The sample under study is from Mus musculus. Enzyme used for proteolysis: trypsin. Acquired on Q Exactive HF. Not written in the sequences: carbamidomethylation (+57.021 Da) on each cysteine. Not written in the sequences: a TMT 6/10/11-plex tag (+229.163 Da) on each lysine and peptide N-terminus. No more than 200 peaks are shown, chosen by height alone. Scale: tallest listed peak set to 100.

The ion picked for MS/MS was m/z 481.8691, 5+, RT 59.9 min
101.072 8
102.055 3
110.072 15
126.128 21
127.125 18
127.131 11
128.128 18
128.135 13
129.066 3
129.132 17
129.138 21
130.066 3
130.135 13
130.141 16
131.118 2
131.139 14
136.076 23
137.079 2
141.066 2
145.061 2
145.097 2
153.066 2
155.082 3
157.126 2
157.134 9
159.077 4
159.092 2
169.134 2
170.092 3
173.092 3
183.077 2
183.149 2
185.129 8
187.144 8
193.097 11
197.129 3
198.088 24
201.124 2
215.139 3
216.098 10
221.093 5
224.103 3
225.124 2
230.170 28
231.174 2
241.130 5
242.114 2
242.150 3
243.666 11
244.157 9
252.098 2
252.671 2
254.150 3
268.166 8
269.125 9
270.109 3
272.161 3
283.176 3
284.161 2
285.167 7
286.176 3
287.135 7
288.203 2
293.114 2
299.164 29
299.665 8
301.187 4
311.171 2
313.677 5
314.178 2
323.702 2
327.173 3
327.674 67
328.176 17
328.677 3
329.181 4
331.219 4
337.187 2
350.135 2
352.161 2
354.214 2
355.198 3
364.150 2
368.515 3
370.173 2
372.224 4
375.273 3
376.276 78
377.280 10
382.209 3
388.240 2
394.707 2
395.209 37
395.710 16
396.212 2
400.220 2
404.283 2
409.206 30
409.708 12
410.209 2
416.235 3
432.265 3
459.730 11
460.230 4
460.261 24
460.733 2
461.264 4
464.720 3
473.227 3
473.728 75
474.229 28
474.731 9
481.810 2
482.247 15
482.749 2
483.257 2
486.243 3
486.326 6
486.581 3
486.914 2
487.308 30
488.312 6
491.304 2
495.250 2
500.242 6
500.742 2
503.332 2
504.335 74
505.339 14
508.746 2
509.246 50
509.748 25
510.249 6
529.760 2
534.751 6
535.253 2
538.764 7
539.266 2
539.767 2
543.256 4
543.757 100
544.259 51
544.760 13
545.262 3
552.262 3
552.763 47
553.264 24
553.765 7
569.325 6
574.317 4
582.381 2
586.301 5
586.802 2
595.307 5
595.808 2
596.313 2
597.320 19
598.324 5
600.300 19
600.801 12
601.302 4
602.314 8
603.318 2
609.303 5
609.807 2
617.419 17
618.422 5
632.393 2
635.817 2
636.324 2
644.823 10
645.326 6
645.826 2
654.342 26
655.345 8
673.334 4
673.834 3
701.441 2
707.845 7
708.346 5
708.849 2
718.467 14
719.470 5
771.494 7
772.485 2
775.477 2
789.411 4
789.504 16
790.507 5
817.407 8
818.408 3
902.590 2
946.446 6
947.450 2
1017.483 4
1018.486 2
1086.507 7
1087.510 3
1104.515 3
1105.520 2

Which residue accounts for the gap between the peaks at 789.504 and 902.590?
For a gap of 113.086, the match is leucine or isoleucine (L/I), with residue mass 113.084.

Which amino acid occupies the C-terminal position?
Lysine (K).

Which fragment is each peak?
y1 +K (376.276), y2 +Q (504.335), y2^2 (252.671), y3 +L (617.419), y4 +T (718.467), y5 +A (789.504), y6 +I (902.590), b1 +T (331.219), b2 +E (460.261), b3 +H (597.320), b3^2 (299.164), b4 +G (654.342), b4^2 (327.674), b5 +Y (817.407), b5^2 (409.206), b6 +E (946.446), b6^2 (473.728), b7 +A (1017.483), b7^2 (509.246), b8 +S (1104.515), b8^2 (552.763), b9^2 +I (609.303), b10^2 +A (644.823), b11^2 +G (673.334), y2-H2O (486.326), y2-NH3^2 (244.157), y4-NH3 (701.441), y5-H2O (771.494), b6-H2O^2 (464.720), b7-H2O^2 (500.242), b8-H2O (1086.507), b8-H2O^2 (543.757), b9-H2O^2 (600.300), b10-H2O^2 (635.817), b12-H2O^2 (707.845), a2 (432.265), a3 (569.325), a5 (789.411), AG internal (129.066), AS-H2O internal (141.066), GS internal (145.061), AT-CO internal (145.097), AT-H2O internal (155.082), IA-CO internal (157.134), AS internal (159.077), AT internal (173.092), IA internal (185.129), TL-CO internal (187.144), GY-CO internal (193.097), TL-H2O internal (197.129), AGS-H2O internal (198.088), SI internal (201.124), TL internal (215.139), AGS internal (216.098), GY internal (221.093), LQ internal (242.150), ASI-H2O internal (254.150), IAT-H2O internal (268.166), ASI internal (272.161), IAT internal (286.176), AGSA internal (287.135), YE internal (293.114), SIAG internal (329.181), GYE internal (350.135), YEA internal (364.150), imm(Q) (101.072), imm(E) (102.055), imm(H) (110.072), imm(Y) (136.076), tag ion (230.170), reporter ion (126.128), reporter ion (127.125), reporter ion (127.131), reporter ion (128.128), reporter ion (128.135), reporter ion (129.132), reporter ion (129.138), reporter ion (130.135), reporter ion (130.141), reporter ion (131.139), imm(Y)+i (137.079), tag ion+i (231.174), b3^2+i (299.665), b4^2+i (328.176), b4^2+2i (328.677), y1+i (377.280), b5^2+i (409.708), b5^2+2i (410.209), b2+i (461.264), b6^2+i (474.229), b6^2+2i (474.731), b7-H2O^2+i (500.742), y2+i (505.339), b7^2+i (509.748), b7^2+2i (510.249), b8-H2O^2+i (544.259), b8-H2O^2+2i (544.760), b8-H2O^2+3i (545.262), b8^2+i (553.264), b8^2+2i (553.765), b3+i (598.324), b9-H2O^2+i (600.801), b9-H2O^2+2i (601.302), b9^2+i (609.807), y3+i (618.422), b10-H2O^2+i (636.324), b10^2+i (645.326), b10^2+2i (645.826), b4+i (655.345), b11^2+i (673.834), b12-H2O^2+i (708.346), b12-H2O^2+2i (708.849), y4+i (719.470), y5+i (790.507), b5+i (818.408), b6+i (947.450), b7+i (1018.486), b8-H2O+i (1087.510), b8+i (1105.520)

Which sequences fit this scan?
TEHGYEASIAGSAIATLQK (firm)